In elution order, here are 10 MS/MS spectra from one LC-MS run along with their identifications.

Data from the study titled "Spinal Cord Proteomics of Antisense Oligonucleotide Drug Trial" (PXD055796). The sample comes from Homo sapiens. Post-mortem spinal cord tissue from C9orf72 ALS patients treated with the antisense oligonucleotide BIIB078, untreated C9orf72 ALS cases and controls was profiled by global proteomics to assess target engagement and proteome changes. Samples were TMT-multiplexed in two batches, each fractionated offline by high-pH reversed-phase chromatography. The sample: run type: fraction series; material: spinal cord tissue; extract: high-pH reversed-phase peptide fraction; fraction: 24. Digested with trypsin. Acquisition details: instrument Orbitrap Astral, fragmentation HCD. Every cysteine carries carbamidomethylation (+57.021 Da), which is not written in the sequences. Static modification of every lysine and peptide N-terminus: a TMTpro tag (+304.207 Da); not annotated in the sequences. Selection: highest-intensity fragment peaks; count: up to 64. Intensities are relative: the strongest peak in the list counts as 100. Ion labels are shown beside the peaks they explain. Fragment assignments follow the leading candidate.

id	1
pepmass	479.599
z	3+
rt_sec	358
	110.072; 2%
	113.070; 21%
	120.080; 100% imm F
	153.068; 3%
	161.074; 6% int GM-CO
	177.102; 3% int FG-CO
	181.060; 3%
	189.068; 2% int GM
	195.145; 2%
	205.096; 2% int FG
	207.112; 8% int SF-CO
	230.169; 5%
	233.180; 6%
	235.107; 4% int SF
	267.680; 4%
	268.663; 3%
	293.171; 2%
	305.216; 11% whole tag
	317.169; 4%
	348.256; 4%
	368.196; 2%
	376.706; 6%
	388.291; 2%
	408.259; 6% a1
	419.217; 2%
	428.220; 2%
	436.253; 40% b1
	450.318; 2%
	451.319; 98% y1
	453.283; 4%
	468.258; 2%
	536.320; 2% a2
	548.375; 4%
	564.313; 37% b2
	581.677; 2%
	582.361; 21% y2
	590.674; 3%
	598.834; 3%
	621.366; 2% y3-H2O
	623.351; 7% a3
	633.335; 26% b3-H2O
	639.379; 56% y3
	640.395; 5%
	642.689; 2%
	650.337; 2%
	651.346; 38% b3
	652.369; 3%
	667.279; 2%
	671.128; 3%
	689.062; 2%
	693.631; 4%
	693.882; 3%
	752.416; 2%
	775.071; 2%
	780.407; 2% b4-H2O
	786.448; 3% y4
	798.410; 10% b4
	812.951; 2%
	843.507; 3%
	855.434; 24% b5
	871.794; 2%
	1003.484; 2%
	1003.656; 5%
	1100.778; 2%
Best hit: MQSFGMK, very high, 99%
Modifications: only the fixed ones | Calculated monoisotopic mass: 1435.7813 Da | Matched intensity: 79% | Bonds covered: 6 of 6 | Species: Homo sapiens

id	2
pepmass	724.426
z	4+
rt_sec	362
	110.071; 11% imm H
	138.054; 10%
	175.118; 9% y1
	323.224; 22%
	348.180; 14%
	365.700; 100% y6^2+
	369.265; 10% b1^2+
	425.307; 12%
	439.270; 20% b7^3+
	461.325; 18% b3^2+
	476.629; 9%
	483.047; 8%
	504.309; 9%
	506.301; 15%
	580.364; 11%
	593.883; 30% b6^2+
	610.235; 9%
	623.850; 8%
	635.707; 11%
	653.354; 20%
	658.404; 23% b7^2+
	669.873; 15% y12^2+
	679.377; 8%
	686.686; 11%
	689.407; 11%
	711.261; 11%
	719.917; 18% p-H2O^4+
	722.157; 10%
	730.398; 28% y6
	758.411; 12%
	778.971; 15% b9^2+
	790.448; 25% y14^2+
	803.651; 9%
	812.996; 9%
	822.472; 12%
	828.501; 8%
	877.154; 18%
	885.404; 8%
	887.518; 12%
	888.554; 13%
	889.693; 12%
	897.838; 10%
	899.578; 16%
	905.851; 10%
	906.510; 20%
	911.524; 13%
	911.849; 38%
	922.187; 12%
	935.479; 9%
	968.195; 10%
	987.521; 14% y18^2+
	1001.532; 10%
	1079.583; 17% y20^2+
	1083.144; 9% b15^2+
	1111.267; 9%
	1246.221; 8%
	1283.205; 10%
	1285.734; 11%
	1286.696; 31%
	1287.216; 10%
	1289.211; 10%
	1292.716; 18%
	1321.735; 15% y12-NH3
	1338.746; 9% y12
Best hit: KLAAGHELQPLAIVDQRPSSR, high, 90%
Modifications: only the fixed ones | Calculated monoisotopic mass: 2893.6747 Da | Matched intensity: 40% | Bonds covered: 7 of 20 | Species: Homo sapiens

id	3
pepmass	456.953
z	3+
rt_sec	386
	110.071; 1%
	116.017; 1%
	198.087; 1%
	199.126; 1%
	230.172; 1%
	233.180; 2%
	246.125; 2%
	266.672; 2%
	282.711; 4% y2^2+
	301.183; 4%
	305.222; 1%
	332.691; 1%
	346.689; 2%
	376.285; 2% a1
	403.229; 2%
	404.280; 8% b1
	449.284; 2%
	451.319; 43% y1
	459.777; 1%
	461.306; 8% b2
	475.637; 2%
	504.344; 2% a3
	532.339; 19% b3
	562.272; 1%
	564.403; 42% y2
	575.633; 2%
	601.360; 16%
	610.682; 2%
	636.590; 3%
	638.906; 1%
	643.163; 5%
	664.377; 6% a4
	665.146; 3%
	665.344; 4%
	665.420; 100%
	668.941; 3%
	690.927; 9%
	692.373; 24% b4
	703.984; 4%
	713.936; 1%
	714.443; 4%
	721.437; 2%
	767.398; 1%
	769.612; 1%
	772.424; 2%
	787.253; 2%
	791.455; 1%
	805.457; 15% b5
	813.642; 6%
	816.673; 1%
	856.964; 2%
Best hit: VGACILK, very high, 99%
Modifications: only the fixed ones | Calculated monoisotopic mass: 1367.8456 Da | Matched intensity: 46% | Bonds covered: 6 of 6 | Species: Homo sapiens

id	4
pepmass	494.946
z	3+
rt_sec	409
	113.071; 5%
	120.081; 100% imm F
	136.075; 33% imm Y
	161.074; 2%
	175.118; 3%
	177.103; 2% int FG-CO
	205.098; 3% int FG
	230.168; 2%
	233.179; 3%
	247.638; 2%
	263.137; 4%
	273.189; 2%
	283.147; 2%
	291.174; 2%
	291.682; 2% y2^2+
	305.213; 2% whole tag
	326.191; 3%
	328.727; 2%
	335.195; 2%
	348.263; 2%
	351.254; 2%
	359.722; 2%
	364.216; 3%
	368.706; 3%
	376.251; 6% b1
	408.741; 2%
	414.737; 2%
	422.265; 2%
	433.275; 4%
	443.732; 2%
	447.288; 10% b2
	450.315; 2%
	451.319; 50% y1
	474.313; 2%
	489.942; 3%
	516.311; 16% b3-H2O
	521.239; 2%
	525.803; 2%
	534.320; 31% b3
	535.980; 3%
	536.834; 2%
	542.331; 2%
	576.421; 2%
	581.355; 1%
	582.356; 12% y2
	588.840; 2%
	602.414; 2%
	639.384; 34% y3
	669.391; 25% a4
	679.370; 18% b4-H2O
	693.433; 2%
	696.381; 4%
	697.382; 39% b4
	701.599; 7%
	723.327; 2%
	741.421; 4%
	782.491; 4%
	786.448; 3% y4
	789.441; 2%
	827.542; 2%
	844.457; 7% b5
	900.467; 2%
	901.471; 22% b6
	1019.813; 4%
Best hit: AASYFGMK, very high, 99%
Modifications: only the fixed ones | Calculated monoisotopic mass: 1481.8198 Da | Matched intensity: 79% | Bonds covered: 7 of 7 | Species: Homo sapiens

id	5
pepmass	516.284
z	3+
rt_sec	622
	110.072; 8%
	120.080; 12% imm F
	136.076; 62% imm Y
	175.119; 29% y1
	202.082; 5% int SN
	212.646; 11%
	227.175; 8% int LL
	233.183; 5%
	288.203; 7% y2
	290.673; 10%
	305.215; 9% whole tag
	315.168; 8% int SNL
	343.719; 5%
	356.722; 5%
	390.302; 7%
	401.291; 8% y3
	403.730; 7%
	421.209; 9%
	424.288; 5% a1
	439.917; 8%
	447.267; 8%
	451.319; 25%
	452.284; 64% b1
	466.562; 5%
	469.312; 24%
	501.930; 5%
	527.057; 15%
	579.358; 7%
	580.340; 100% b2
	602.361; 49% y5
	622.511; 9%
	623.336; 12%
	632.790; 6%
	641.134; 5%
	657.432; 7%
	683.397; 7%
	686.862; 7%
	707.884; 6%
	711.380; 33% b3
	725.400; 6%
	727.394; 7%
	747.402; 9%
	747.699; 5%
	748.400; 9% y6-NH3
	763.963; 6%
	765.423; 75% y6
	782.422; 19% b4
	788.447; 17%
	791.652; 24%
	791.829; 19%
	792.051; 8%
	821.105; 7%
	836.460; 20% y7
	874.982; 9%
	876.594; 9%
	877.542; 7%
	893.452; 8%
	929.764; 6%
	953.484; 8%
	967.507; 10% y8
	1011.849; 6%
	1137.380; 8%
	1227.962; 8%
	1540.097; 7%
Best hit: FQMAYSNLLR, very high, 99%
Modifications: only the fixed ones | Calculated monoisotopic mass: 1545.8298 Da | Matched intensity: 57% | Bonds covered: 8 of 9 | Species: Homo sapiens

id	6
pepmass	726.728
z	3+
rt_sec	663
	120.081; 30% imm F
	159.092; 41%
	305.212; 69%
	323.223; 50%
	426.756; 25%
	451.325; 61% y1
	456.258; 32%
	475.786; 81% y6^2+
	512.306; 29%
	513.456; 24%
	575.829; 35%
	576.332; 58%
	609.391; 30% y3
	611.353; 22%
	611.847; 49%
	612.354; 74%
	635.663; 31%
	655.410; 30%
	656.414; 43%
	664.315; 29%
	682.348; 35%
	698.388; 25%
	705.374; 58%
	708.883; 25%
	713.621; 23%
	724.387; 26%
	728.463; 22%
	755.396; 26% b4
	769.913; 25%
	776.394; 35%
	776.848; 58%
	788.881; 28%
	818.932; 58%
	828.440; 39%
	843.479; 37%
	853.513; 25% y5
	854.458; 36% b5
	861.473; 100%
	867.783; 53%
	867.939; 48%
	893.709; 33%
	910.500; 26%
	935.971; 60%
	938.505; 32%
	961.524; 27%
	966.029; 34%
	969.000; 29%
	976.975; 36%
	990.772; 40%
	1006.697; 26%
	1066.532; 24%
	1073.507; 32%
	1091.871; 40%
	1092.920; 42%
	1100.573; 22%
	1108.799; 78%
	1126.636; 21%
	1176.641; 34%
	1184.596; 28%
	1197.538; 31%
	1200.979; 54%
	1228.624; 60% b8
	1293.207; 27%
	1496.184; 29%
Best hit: SFDTVIM[Oxidation]NPPFGTK, high, 90%
Modifications: oxidation on M7 | Calculated monoisotopic mass: 2177.1688 Da | Matched intensity: 14% | Bonds covered: 6 of 13 | Species: Homo sapiens

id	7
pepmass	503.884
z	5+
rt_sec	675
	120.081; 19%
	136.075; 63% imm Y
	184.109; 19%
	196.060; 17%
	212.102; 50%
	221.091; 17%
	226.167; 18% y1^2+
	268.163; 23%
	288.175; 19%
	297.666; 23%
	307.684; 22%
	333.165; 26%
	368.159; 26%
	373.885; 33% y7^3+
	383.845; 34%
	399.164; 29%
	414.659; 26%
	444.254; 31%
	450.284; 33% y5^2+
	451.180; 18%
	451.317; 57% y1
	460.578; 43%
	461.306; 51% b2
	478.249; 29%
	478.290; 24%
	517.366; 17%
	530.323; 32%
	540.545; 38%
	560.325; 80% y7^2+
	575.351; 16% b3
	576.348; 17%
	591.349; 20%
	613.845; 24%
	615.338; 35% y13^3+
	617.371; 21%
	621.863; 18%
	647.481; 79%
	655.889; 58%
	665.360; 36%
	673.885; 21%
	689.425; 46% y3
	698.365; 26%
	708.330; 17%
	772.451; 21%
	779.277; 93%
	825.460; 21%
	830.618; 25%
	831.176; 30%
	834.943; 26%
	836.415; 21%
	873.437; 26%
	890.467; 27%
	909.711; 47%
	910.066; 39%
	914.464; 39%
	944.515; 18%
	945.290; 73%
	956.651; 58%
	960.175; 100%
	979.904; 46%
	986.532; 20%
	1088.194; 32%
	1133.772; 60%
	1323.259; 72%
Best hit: VGNPWDPNVLYGPLHTK, high, 90%
Modifications: only the fixed ones | Calculated monoisotopic mass: 2514.3880 Da | Matched intensity: 19% | Bonds covered: 7 of 16 | Species: Homo sapiens

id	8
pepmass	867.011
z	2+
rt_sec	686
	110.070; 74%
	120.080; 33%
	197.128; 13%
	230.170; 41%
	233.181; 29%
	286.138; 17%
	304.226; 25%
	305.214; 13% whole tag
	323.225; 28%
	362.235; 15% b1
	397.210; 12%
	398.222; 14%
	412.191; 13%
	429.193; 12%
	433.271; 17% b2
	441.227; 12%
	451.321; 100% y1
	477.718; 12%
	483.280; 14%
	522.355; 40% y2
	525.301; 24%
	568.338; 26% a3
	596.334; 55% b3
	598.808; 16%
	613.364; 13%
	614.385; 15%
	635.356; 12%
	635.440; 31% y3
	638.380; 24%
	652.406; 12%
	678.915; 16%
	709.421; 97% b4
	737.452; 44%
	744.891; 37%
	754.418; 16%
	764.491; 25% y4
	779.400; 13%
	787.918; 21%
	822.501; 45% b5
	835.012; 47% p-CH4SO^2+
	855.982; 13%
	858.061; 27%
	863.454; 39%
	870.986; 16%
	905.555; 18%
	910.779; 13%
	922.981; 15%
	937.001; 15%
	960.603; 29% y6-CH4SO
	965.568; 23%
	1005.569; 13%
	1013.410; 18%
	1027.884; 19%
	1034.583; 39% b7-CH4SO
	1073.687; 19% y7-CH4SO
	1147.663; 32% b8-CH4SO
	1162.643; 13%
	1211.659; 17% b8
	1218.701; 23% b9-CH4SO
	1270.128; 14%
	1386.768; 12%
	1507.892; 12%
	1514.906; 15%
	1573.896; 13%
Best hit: GAYLLM[Oxidation]ELAK, very high, 99%
Modifications: oxidation on M6 | Calculated monoisotopic mass: 1732.0090 Da | Matched intensity: 42% | Bonds covered: 9 of 9 | Species: Homo sapiens

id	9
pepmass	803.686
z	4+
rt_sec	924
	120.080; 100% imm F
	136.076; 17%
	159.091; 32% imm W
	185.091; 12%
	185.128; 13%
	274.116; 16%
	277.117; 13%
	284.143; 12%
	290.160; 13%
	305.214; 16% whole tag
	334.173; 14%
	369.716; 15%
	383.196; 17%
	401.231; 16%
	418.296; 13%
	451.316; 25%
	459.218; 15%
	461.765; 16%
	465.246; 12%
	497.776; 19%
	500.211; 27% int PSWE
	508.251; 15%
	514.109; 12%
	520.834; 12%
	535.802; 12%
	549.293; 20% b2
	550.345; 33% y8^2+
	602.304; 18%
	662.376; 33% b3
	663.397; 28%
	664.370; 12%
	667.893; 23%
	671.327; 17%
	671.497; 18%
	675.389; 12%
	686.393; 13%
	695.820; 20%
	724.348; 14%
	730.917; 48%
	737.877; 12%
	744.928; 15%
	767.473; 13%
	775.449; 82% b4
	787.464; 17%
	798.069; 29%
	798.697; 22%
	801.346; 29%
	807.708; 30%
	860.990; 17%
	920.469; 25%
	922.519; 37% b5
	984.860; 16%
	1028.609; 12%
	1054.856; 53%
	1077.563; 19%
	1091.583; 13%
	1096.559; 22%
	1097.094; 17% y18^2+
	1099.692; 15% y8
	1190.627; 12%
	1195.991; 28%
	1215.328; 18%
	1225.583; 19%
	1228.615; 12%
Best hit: DELLFPSWEALFSGSEGPLKPGAR, high, 90%
Modifications: only the fixed ones | Calculated monoisotopic mass: 3210.7210 Da | Matched intensity: 30% | Bonds covered: 6 of 23 | Species: Homo sapiens

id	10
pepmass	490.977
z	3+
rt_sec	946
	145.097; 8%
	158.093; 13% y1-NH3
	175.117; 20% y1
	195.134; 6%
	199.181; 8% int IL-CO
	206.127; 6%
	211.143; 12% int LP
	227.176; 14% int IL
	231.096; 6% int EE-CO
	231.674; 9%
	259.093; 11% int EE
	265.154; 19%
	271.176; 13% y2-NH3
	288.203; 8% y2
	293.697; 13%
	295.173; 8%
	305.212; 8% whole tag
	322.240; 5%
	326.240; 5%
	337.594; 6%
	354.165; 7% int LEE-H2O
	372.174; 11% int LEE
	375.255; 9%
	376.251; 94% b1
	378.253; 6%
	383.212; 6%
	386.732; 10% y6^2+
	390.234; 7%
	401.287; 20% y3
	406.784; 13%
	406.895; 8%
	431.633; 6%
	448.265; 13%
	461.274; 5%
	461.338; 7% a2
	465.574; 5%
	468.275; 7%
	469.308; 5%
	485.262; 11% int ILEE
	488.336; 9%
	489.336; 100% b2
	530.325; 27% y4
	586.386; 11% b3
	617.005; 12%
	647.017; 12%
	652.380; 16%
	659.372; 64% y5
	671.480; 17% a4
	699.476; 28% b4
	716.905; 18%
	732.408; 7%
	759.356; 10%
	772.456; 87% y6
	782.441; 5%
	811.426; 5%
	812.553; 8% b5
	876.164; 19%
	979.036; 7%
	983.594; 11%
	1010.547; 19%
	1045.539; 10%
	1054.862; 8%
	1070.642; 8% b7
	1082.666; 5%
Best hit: ALPILEELLR, very high, 99%
Modifications: only the fixed ones | Calculated monoisotopic mass: 1469.9142 Da | Matched intensity: 64% | Bonds covered: 9 of 9 | Species: Homo sapiens